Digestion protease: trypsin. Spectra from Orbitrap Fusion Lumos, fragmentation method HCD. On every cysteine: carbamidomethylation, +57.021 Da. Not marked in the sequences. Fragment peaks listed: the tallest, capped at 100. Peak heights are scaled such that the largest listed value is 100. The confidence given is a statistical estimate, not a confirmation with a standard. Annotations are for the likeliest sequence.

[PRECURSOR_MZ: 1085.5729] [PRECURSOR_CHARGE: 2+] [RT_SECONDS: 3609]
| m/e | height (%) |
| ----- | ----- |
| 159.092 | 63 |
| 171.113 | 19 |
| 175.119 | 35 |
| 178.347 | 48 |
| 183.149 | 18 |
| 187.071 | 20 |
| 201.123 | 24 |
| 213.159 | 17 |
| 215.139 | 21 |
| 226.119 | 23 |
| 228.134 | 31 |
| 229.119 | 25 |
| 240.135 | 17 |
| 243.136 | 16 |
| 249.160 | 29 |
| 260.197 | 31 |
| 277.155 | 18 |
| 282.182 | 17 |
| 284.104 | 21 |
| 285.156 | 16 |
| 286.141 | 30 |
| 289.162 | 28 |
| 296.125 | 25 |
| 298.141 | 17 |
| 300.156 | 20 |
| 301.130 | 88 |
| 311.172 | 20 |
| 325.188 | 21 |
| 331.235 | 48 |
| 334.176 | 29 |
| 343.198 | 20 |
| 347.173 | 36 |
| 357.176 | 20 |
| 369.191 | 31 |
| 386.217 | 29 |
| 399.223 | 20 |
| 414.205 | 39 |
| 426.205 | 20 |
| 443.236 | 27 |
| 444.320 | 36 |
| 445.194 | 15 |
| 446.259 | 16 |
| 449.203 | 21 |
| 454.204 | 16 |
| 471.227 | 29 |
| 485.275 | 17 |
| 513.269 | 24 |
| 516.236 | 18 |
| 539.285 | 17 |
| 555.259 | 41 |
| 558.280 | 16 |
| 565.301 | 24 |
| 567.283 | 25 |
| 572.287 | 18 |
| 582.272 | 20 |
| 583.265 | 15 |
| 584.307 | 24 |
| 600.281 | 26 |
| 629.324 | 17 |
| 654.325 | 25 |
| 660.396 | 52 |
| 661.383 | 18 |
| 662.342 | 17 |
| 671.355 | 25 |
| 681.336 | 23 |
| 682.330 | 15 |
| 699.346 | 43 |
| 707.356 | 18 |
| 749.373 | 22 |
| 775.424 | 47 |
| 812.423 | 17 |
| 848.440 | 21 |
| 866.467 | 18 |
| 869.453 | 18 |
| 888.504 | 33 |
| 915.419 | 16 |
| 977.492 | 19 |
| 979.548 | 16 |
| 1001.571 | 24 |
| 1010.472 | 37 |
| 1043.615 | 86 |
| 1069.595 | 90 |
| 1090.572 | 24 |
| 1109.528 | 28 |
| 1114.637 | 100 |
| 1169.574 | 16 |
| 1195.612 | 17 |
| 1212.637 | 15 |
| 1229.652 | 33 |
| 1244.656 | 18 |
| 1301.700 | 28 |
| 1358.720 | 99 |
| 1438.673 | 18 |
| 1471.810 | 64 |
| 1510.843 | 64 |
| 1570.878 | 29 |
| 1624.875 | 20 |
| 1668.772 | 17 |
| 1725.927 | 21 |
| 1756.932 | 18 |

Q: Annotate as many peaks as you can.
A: imm(W) (159.092) | int(GGL) (228.134) | y2+ (260.197) | int(GGLG) (285.156) | int(GEV) (286.141) | int(LGE) (300.156) | b3+ (301.130) | y3+ (331.235) | int(NEL) (357.176) | int(LGEV) (399.223) | y4+ (444.320) | int(IDSE) (445.194) | b5+ (471.227) | a6+ (572.287) | b6-H2O+ (582.272) | b6+ (600.281) | y6+ (660.396) | y13-NH3++ (671.355) | b7-H2O+ (681.336) | b7+ (699.346) | y7+ (775.424) | b8+ (812.423) | b9+ (869.453) | y8+ (888.504) | b12+ (1169.574) | y11+ (1244.656) | y12+ (1301.700) | y13+ (1358.720) | y14+ (1471.810) | y15+ (1570.878) | y17+ (1756.932)

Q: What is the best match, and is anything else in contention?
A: WGGLGEVLGGNELIDSEIAIK, 0.99